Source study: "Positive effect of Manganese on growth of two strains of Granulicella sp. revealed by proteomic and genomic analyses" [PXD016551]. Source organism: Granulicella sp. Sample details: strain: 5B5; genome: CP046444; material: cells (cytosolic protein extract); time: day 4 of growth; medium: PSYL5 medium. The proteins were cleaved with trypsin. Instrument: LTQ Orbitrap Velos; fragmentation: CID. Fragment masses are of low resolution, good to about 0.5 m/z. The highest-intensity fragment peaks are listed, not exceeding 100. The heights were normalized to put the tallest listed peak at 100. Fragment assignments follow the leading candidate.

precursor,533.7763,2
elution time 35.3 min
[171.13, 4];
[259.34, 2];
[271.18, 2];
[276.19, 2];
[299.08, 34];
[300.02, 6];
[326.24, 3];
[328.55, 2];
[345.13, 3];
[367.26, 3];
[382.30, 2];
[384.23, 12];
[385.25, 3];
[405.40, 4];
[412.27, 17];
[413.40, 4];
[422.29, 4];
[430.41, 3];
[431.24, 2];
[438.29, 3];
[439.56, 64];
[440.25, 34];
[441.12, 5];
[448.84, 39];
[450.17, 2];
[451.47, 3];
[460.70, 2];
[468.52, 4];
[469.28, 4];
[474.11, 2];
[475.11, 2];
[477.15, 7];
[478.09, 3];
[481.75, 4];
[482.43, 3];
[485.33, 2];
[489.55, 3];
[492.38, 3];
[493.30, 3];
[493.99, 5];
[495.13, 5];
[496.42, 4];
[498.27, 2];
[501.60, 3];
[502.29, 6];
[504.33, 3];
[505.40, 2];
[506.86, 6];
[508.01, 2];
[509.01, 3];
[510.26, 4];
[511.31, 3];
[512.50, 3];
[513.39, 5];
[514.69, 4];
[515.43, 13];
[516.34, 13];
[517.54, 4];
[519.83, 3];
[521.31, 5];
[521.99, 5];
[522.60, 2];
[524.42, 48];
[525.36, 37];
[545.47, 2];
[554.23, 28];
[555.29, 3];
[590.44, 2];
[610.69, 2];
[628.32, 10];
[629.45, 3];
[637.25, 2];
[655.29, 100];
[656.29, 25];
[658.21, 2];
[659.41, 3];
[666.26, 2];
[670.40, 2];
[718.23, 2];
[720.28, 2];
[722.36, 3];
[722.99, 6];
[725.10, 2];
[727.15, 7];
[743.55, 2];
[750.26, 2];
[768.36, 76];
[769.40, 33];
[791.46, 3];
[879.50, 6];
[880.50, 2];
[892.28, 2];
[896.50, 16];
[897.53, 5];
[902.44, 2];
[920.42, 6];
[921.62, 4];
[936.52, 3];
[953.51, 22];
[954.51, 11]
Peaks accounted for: no ion series assigned
Possible identities: none found